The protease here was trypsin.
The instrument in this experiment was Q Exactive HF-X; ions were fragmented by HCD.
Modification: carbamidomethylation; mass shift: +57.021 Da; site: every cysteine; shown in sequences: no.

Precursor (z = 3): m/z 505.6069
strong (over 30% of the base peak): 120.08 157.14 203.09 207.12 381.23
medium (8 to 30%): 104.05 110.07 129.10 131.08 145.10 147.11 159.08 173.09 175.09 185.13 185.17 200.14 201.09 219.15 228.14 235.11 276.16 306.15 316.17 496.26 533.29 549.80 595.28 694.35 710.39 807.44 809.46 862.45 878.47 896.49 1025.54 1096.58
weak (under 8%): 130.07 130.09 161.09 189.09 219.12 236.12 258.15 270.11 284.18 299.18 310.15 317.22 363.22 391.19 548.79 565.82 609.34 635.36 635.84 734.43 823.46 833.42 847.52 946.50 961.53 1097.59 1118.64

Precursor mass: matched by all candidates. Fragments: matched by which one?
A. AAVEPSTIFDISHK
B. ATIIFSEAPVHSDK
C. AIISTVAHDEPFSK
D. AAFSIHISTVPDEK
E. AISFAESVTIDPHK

AISFAESVTIDPHK, choice E. Tally of matched b and y ions: 2 for A, 3 for B, 2 for C, 4 for D and 12 for E.

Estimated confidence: 0.99
Assigned peaks: H immonium (110.07); F immonium (120.08); y1-H2O (129.10); y1-NH3 (130.09); y1 (147.11); a2 (157.14); b2 (185.13); y2 (284.18); int. SFA (306.15); y3-H2O (363.22); y3 (381.23); y4 (496.26); y10++ (548.79); y5 (609.34); y6 (710.39); y7 (809.46); y8 (896.49); y9 (1025.54); y10 (1096.58)
Probable co-eluting peptide: MAIVGFDEK [z=2] - b2 (203.09); y2 (276.16); b3 (316.17); y3 (391.19); y5 (595.28); y6 (694.35); y7 (807.44); y8 (878.47)